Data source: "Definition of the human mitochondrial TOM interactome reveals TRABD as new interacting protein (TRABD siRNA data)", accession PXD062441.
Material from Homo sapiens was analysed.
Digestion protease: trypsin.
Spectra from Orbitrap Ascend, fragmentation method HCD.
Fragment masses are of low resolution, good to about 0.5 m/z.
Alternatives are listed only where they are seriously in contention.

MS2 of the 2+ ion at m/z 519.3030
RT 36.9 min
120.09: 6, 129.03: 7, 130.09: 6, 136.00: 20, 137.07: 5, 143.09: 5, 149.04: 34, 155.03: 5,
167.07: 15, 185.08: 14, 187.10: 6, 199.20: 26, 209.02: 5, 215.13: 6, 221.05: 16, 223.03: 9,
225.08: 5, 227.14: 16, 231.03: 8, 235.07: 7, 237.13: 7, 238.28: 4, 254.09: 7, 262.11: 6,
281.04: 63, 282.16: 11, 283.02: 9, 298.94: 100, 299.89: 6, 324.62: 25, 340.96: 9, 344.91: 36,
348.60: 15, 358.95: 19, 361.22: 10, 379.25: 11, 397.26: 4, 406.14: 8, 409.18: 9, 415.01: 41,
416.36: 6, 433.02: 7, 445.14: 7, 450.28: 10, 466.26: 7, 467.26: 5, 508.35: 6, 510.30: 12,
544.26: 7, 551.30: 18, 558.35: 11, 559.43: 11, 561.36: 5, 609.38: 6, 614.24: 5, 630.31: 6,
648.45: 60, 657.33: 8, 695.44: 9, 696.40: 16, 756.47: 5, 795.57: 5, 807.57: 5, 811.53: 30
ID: IIYPTAPPR[Label:13C(6)15N(4)] 99%
Modifications: a heavy SILAC label on R9
Elemental formula: C43[13C]6H78N8[15N]4O12
Theoretical neutral mass: 1036.5945 Da
Explained intensity: 34%
Taxon: Homo sapiens
Annotation: 185.08 (y1), 282.16 (y2), 379.25 (y3), 450.28 (y4), 551.30 (y5), 648.45 (y6), 324.62 (y6(2+)), 811.53 (y7), 406.14 (y7(2+)), 227.14 (b2), 756.47 (b7), 167.07 (y1-18), 361.22 (y3-18), 630.31 (y6-18), 199.20 (a2), 510.30 (precursor-18(2+)), 136.00 (immonium Y)